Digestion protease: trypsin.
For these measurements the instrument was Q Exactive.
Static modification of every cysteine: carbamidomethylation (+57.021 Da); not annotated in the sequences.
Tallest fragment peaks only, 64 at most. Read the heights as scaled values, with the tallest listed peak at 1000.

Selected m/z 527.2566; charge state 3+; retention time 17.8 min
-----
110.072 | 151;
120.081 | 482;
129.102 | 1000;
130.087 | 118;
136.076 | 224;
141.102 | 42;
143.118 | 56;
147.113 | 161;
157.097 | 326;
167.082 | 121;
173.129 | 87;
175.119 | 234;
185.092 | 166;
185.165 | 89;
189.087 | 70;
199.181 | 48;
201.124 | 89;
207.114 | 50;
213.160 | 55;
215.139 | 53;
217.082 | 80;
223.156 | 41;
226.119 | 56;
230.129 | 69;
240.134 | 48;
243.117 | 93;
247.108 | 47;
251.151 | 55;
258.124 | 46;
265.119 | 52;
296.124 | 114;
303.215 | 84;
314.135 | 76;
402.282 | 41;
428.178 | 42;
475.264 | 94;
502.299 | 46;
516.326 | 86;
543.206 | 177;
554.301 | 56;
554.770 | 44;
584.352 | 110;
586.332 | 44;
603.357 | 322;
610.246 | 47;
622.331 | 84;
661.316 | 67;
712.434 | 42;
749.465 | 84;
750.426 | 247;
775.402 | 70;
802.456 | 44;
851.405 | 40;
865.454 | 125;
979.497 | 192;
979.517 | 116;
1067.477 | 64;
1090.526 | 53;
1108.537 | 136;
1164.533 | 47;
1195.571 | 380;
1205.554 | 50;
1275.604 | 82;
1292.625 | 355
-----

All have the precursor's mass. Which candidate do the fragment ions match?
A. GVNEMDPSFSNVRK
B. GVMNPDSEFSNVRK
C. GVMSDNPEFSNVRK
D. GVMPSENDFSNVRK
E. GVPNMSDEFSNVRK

D (GVMPSENDFSNVRK).

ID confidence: 99%
Fragment annotation: y1 at 147.113, y2 at 303.215, y3 at 402.282, y4 at 516.326, y5 at 603.357, y6 at 750.426, y7 at 865.454, y8 at 979.497, y9 at 1108.537, y9++ at 554.770, y10 at 1195.571, y11 at 1292.625, b2 at 157.097, y1-NH3 at 130.087, y5-NH3 at 586.332, y9-H2O at 1090.526, y11-NH3 at 1275.604, a2 at 129.102, PS-H2O internal at 167.082, PS internal at 185.092, SE-CO internal at 189.087, SE internal at 217.082, PSE-H2O internal at 296.124, PSE internal at 314.135, PSEN internal at 428.178, PSEND internal at 543.206, imm F at 120.081